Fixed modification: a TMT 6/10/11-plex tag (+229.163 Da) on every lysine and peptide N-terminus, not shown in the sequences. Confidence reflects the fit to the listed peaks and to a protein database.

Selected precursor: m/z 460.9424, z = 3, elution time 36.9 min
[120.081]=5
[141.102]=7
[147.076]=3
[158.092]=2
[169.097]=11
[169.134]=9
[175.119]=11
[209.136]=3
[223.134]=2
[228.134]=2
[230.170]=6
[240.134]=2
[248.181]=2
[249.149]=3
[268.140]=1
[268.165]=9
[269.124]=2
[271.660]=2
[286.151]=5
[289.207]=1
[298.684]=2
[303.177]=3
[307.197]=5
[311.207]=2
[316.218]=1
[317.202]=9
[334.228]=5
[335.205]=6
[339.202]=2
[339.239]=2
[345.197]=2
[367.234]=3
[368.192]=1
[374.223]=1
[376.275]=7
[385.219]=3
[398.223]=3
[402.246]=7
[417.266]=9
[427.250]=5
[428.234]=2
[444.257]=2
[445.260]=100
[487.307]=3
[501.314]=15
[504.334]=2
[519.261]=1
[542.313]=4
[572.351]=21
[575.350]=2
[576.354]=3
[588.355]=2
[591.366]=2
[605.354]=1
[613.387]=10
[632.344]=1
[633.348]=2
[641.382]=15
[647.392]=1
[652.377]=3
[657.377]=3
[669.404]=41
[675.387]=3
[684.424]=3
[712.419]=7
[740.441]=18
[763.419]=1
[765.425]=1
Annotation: 445.260 is b2, 669.404 is y6, 572.351 is y5, 740.441 is y7, 641.382 is b4, 501.314 is y4, 169.097 is int(AP), 175.119 is y1, 613.387 is a4, 317.202 is b1, 268.165 is int(PVA), 417.266 is a2, 402.246 is y3, 712.419 is b5, 141.102 is int(AP-CO), 230.170 is tag ion, 335.205 is y6++, 286.151 is y2-NH3, 427.250 is b2-H2O, 542.313 is b3, 684.424 is a5, 385.219 is y3-NH3, 303.177 is y2, 367.234 is int(PAVV), 652.377 is y6-NH3, 228.134 is int(VQ), 428.234 is b2-NH3, 240.134 is int(APA), 339.202 is int(VAPA), 158.092 is y1-NH3, 289.207 is a1
Leading candidate: SQPVAPAVVQR (high)
PTMs: only the fixed ones | Precursor mass error: -2.5 ppm | Share of listed intensity explained: 79%

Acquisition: Organism: Drosophila melanogaster. Conditions of this sample: run type: fraction series; strain: w1118; material: thorax (skeletal muscle), male; mixed conditions: age 1 week and 8 weeks; fraction: 12. The proteins were cleaved with trypsin. Setup: Orbitrap Fusion, HCD.